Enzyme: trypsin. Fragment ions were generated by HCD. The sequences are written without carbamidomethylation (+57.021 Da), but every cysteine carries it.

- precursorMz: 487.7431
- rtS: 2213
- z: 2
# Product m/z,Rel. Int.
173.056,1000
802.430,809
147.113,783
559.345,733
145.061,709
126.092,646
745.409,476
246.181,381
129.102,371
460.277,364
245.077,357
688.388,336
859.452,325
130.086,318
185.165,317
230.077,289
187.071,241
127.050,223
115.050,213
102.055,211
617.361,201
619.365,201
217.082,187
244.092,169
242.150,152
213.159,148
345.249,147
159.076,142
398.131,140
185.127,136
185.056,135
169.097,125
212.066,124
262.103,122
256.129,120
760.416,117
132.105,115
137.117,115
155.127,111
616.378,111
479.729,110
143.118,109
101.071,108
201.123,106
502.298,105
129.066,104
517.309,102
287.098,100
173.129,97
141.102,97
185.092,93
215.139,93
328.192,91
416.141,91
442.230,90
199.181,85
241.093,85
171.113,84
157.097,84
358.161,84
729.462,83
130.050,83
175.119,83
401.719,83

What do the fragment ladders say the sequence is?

Charge 2+ and m/z 487.7431 put the neutral mass of the precursor at 973.472 Da.

Take water plus a proton (19.018) as the start and read the y series from the C-terminus:
y1 147.113: +128.095 = K
y2 246.181: +99.068 = V
y3 345.249: +99.068 = V
y4 460.277: +115.028 = D
y5 559.345: +99.068 = V
y6 688.388: +129.043 = E
y7 745.409: +57.021 = G
y8 802.430: +57.021 = G
y9 859.452: +57.022 = G
How far from the last y ion to MH+? 115.03 = tentatively D

b series (read from the N-terminus; start 1.007, a proton):
b2 173.056: +172.049 = a gap (could be D + G, in either order)
b3 230.077: +57.021 = G
b4 287.098: +57.021 = G
b5 416.141: +129.043 = E

Combined: (115.03 Da)GGGEVDVVK. These steps give only the mass of each gap.

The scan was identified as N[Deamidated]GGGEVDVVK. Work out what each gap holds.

N[Deamidated] weighs 115.027, for the gap of 115.03.
The peptide's calculated mass is 973.472 Da.

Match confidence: 0.99
Fragment ions: 147.113 is y1 | 246.181 is y2 | 345.249 is y3 | 460.277 is y4 | 559.345 is y5 | 688.388 is y6 | 745.409 is y7 | 802.430 is y8 | 401.719 is y8^2 | 859.452 is y9 | 173.056 is b2 | 230.077 is b3 | 287.098 is b4 | 416.141 is b5 | 129.102 is y1-H2O | 130.086 is y1-NH3 | 212.066 is b3-H2O | 398.131 is b5-H2O | 145.061 is a2 | 115.050 is internal-GG | 159.076 is internal-GE-CO | 187.071 is internal-GE | 244.092 is internal-GGE | 102.055 is E immonium